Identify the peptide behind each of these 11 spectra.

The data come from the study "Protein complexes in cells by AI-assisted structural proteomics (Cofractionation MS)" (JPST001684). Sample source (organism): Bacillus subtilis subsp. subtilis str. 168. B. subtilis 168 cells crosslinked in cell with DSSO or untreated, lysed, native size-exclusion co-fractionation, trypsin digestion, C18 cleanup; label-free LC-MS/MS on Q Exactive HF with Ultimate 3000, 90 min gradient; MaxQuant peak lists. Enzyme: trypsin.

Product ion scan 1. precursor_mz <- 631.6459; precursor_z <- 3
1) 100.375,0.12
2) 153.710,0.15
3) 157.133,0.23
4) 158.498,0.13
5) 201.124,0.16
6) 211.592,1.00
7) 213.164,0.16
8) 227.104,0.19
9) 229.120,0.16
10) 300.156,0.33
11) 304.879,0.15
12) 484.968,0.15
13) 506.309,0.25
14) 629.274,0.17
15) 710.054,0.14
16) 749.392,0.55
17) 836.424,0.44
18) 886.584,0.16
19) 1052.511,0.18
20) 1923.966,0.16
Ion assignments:
506.309	y(4)
749.392	y(7)
836.424	y(8)
1052.511	y(10)
629.274	b(6)
Plausible peptides: {"EGDLVDIVSESGGEFLAR": 0.90}
Mass error: -0.2 ppm; Bond coverage: 5 of 17

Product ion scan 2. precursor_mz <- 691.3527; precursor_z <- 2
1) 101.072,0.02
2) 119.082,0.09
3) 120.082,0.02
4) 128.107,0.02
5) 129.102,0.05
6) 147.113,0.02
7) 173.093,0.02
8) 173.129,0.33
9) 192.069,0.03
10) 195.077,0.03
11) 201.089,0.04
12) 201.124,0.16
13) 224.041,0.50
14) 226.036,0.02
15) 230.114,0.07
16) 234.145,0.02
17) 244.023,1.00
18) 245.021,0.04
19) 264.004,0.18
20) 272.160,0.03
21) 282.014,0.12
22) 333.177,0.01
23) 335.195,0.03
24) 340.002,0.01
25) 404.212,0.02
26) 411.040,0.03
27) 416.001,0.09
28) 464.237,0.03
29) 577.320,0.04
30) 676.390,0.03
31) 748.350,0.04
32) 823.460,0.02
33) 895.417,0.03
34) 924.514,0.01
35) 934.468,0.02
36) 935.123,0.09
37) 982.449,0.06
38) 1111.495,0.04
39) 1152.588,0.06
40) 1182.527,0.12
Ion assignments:
147.113	y(1)
234.145	y(2)
335.195	y(3)
464.237	y(4)
577.320	y(5)
676.390	y(6)
823.460	y(7)
924.514	y(8)
1152.588	y(10)
230.114	b(2)
129.102	y(1)-H2O
101.072	imm Q
120.082	imm F
Plausible peptides: {"TQNNTFVIETSK": 0.90}
Mass error: +1.7 ppm; Bond coverage: 9 of 11

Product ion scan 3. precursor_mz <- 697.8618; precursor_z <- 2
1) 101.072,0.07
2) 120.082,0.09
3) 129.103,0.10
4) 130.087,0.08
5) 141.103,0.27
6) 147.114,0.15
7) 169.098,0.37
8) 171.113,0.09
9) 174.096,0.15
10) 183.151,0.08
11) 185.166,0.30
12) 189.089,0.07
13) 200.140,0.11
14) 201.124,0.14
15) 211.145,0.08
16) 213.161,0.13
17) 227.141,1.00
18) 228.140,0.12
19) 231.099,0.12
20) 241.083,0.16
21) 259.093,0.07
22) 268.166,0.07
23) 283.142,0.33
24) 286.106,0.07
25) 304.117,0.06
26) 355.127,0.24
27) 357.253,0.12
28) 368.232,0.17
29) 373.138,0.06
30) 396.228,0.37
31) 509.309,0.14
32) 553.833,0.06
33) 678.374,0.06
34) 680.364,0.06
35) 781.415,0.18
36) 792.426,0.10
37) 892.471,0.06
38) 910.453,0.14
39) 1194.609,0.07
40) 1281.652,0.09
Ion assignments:
147.114	y(1)
678.374	y(6)
792.426	y(7)
1194.609	y(11)
1281.652	y(12)
201.124	b(2)
129.103	y(1)-H2O
130.087	y(1)-NH3
120.082	imm F
Plausible peptides: {"ISTDSVNAEFALK": 0.90}
Mass error: +0.1 ppm; Bond coverage: 5 of 12

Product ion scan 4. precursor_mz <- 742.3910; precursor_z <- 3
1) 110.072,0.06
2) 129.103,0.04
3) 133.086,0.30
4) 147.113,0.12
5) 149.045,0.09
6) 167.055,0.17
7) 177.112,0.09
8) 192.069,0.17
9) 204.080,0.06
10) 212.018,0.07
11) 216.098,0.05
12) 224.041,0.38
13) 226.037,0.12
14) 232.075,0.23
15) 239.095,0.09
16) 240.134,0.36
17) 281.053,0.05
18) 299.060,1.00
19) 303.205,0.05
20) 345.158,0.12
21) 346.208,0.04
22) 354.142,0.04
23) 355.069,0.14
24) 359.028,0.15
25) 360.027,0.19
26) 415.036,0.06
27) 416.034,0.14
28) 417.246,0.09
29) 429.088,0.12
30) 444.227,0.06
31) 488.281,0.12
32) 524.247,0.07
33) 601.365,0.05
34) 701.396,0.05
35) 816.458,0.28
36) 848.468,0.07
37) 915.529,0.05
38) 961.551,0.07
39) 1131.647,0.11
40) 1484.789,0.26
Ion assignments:
147.113	y(1)
346.208	y(3)
417.246	y(4)
488.281	y(5)
601.365	y(6)
816.458	y(8)
915.529	y(9)
232.075	b(2)
345.158	b(3)
444.227	b(4)
129.103	y(1)-H2O
204.080	a(2)
Plausible peptides: {"GC[+71.0371]IVDGPLALDNAVSQIAAAQK": 0.90}

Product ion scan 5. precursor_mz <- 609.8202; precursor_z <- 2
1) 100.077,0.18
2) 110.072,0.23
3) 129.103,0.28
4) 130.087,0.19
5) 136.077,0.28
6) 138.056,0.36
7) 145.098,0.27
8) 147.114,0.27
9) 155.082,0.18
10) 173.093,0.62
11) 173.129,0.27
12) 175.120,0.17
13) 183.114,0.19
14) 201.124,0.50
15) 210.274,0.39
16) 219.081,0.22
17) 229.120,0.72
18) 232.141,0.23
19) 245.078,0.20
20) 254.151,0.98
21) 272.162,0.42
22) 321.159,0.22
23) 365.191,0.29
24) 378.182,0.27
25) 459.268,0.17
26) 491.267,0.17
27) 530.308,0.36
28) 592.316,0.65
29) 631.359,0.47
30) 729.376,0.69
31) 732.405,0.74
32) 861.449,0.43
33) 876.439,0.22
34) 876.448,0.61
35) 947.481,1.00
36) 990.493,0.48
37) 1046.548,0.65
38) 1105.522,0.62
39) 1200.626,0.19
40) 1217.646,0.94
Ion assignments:
147.114	y(1)
321.159	y(2)
378.182	y(3)
491.267	y(4)
592.316	y(5)
729.376	y(6)
365.191	y(6)^2+
876.439	y(7)
947.481	y(8)
1046.548	y(9)
173.093	b(2)
272.162	b(3)
129.103	y(1)-H2O
130.087	y(1)-NH3
155.082	b(2)-H2O
254.151	b(3)-H2O
145.098	a(2)
173.129	int TV-CO
183.114	int TV-H2O
201.124	int TV
110.072	imm H
Plausible peptides: {"ATVAFHTLGC[+71.0371]K": 0.90}

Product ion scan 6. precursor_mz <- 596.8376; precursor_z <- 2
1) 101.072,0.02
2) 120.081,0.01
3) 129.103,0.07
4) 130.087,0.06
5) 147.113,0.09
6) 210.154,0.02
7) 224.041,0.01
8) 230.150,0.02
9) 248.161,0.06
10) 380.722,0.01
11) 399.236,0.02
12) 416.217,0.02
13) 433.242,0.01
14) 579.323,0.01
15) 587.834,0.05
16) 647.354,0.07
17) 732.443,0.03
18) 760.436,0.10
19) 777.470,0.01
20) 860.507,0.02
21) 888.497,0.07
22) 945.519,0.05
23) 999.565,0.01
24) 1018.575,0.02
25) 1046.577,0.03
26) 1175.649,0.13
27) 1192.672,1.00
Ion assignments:
147.113	y(1)
248.161	y(2)
433.242	y(4)
399.236	b(3)
647.354	b(5)
760.436	b(6)
380.722	b(6)^2+
888.497	b(7)
945.519	b(8)
129.103	y(1)-H2O
130.087	y(1)-NH3
230.150	y(2)-H2O
416.217	y(4)-NH3
732.443	a(6)
860.507	a(7)
587.834	prec-H2O^2+
1192.672	prec
101.072	imm Q
120.081	imm F
Plausible peptides: {"RLETFLQGTK": 0.99}
Mass error: -0.4 ppm; Bond coverage: 6 of 9

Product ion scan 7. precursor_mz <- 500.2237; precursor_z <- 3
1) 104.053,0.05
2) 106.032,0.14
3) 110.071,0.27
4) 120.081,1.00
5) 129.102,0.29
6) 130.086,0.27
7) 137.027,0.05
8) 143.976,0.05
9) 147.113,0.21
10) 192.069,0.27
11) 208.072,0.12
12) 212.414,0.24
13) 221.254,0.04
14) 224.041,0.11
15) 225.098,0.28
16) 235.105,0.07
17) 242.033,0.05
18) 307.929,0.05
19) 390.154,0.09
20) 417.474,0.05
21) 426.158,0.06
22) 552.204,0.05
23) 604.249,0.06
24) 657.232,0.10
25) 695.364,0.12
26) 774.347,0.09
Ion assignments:
147.113	y(1)
695.364	y(7)
426.158	b(3)
657.232	b(5)
129.102	y(1)-H2O
130.086	y(1)-NH3
235.105	int FS
110.071	imm H
120.081	imm F
Plausible peptides: {"HNC[+71.0371]C[+71.0371]GFGGTFSVK": 0.90}

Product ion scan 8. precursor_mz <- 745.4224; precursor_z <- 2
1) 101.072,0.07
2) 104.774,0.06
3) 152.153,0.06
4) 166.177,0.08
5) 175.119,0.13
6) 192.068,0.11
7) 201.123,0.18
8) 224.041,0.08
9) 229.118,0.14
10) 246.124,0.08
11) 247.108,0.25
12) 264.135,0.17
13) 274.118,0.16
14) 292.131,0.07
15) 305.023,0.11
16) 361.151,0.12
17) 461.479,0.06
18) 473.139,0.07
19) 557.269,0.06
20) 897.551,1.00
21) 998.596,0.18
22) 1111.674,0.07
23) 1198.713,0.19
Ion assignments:
175.119	y(1)
897.551	y(8)
998.596	y(9)
1111.674	y(10)
1198.713	y(11)
292.131	b(2)
274.118	b(2)-H2O
361.151	b(3)-H2O
101.072	a(1)
264.135	a(2)
201.123	int SL
Plausible peptides: {"QYSLTPGQILLTR": 0.90}
Mass error: +0.1 ppm; Bond coverage: 5 of 12

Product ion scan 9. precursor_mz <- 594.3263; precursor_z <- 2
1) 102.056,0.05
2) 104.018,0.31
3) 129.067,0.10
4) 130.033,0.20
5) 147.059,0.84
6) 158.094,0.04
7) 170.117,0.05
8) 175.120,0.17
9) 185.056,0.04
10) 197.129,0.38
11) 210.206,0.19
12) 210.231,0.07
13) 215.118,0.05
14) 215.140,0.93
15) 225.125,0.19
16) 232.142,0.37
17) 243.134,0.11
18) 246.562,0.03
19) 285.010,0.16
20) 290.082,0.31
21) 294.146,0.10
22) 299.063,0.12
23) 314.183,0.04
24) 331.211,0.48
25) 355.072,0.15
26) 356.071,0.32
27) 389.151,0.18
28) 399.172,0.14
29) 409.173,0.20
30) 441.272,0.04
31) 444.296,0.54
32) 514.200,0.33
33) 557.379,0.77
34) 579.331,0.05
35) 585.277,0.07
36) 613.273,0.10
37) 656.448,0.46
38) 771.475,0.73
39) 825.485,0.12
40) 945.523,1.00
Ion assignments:
175.120	y(1)
232.142	y(2)
331.211	y(3)
444.296	y(4)
557.379	y(5)
656.448	y(6)
771.475	y(7)
945.523	y(8)
243.134	b(2)
158.094	y(1)-NH3
215.118	y(2)-NH3
314.183	y(3)-NH3
225.125	b(2)-H2O
399.172	b(3)-H2O
514.200	b(4)-H2O
613.273	b(5)-H2O
102.056	a(1)
215.140	a(2)
290.082	int C[+71.0371]D
389.151	int C[+71.0371]DV
441.272	int DVLI
Plausible peptides: {"EIC[+71.0371]DVLIVGR": 0.90}

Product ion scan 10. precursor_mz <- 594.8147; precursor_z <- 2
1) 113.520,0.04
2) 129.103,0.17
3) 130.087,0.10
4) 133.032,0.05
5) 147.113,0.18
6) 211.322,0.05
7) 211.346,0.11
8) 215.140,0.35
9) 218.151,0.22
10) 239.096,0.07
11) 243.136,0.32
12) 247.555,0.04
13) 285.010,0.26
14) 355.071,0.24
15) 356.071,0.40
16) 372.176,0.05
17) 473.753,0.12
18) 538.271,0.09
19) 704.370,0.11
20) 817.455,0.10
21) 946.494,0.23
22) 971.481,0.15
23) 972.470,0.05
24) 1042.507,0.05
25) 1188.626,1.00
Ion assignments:
147.113	y(1)
218.151	y(2)
704.370	y(6)
817.455	y(7)
946.494	y(8)
473.753	y(8)^2+
538.271	y(9)^2+
243.136	b(2)
372.176	b(3)
971.481	b(8)
1042.507	b(9)
129.103	y(1)-H2O
130.087	y(1)-NH3
215.140	a(2)
1188.626	prec
Plausible peptides: {"LEELSRNEAK": 0.99}
Mass error: +0.2 ppm; Bond coverage: 6 of 9

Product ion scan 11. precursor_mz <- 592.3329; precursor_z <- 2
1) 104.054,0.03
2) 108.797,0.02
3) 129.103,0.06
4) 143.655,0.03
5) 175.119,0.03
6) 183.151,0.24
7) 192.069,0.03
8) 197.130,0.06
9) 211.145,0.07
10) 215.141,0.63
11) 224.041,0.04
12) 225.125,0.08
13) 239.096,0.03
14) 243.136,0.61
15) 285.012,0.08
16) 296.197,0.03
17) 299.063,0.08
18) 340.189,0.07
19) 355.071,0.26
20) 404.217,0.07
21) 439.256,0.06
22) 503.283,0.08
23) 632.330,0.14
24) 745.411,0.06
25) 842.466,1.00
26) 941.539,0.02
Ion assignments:
404.217	y(3)
503.283	y(4)
632.330	y(5)
745.411	y(6)
842.466	y(7)
941.539	y(8)
243.136	b(2)
439.256	b(4)
129.103	y(1)-H2O
225.125	b(2)-H2O
215.141	a(2)
183.151	int PI-CO
197.130	int VP
211.145	int PI
340.189	int PIE
Plausible peptides: {"ELVPIEVQEK": 0.99}
Mass error: +1.4 ppm; Bond coverage: 6 of 9